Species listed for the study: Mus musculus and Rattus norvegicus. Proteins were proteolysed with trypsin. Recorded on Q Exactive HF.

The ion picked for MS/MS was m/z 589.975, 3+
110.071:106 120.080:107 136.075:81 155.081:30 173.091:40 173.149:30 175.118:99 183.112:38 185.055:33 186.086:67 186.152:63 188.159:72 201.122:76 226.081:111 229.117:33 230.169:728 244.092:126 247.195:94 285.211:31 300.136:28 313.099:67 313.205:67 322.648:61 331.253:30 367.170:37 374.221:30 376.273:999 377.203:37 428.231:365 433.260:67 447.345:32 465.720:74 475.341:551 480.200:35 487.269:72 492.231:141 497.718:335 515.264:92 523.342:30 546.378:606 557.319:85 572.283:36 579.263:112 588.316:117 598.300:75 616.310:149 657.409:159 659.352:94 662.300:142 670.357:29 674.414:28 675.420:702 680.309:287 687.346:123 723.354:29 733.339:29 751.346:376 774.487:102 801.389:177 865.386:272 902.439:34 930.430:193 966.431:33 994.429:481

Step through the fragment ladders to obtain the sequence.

With m/z 589.975 and charge 3+, the precursor has a neutral mass of 1766.903 Da.

The y series is read from the C-terminus and starts from water plus a proton (19.018):
y1 376.273: +357.255 = K(+229.16)
y2 475.341: +99.068 = V
y3 546.378: +71.037 = A
y4 675.420: +129.042 = E
y5 774.487: +99.067 = V
From the end of the y ladder to the whole peptide (MH+): 993.42 = an unassigned stretch

Stepping through the b ions from the N-terminus, beginning from a proton (1.007):
b1 377.203: +376.196 = M(+15.99) with the terminal +229.16
b2 492.231: +115.028 = D
b3 579.263: +87.032 = S
b4 680.309: +101.046 = T
b5 751.346: +71.037 = A
b6 865.386: +114.040 = N
b7 994.429: +129.043 = E

Peptide match [TMT6plex]-M[Oxidation]DSTANEVEAVK[TMT6plex]; calc. mass 1766.913 Da.

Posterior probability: 0.99
Annotation: y1 at 376.273, tag ion at 230.169, y4 at 675.420, y3 at 546.378, y2 at 475.341, b7 at 994.429, b5 at 751.346, b2-CH4SO at 428.231, b4 at 680.309, b6 at 865.386, b7-CH4SO at 930.430, b6-CH4SO at 801.389, y4-H2O at 657.409, b4-CH4SO at 616.310, b4-H2O at 662.300, b2 at 492.231, internal NE at 244.092, b5-CH4SO at 687.346, b3 at 579.263, internal NE-H2O at 226.081, y5 at 774.487, b3-CH4SO at 515.264, internal EV-CO at 201.122, internal AN at 186.086, internal TA at 173.091, b1 at 377.203, internal EV at 229.117, a7 at 966.431, internal TA-H2O at 155.081, a5 at 723.354, b5-H2O at 733.339